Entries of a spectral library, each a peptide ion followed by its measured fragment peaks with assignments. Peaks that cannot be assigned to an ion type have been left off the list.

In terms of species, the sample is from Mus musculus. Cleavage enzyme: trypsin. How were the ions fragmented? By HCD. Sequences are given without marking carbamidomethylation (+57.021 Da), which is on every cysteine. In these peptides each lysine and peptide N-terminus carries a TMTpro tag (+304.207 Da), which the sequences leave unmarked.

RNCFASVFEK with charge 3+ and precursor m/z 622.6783
120.081, 54 (immonium F); 305.214, 11 (intact tag)
441.733, 10 (b4++); 451.321, 64 (y1+)
477.252, 21 (b5++); 511.762, 11 (b6-H2O++)
520.768, 61 (b6++); 561.297, 10 (b7-H2O++)
562.353, 10 (y2-H2O+); 570.302, 69 (b7++)
580.363, 54 (y2+); 616.675, 24 (precursor-H2O+++)
643.836, 39 (b8++); 708.357, 49 (b9++)
727.432, 100 (y3+); 826.500, 17 (y4+)
913.533, 24 (y5+); 953.494, 16 (b5+)
984.570, 9 (y6+); 1023.502, 14 (b6-NH3+)
1040.527, 21 (b6+); 1111.601, 29 (a7+)
1139.596, 31 (b7+); 1258.672, 11 (a8+)
1286.667, 17 (b8+); 1387.713, 12 (y9-H2O+)
1415.709, 27 (b9+)
Chance of being right: 0.99

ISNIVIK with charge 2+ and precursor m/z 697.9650
305.214, 35 (intact tag); 315.166, 9 (internal-SNI)
390.303, 29 (a1+); 414.233, 5 (internal-SNIV)
418.298, 94 (b1+); 451.320, 100 (y1+)
505.330, 23 (b2+); 564.404, 73 (y2+)
619.373, 43 (b3+); 663.472, 55 (y3+)
704.464, 17 (a4+); 732.457, 64 (b4+)
776.557, 15 (y4+); 803.529, 5 (a5+)
831.525, 52 (b5+); 890.601, 8 (y5+)
944.610, 35 (b6+); 977.631, 35 (y6+)
Chance of being right: 0.99

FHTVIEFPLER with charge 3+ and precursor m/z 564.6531
110.071, 65 (immonium H); 120.081, 23 (immonium F)
175.119, 35 (y1+); 243.134, 11 (internal-IE)
295.175, 67 (b2++); 305.213, 19 (intact tag)
336.693, 100 (b3-H2O++); 345.699, 76 (b3++)
386.228, 19 (b4-H2O++); 395.233, 14 (b4++)
424.288, 14 (a1+); 452.283, 63 (b1+)
497.272, 14 (y4-NH3+); 514.299, 41 (y4+)
516.297, 13 (b6++); 558.650, 11 (precursor-H2O+++)
561.346, 9 (a2+); 589.341, 16 (b2+)
661.366, 51 (y5+); 690.389, 11 (b3+)
790.409, 60 (y6+); 903.494, 99 (y7+)
1002.561, 31 (y8+)
Chance of being right: 0.99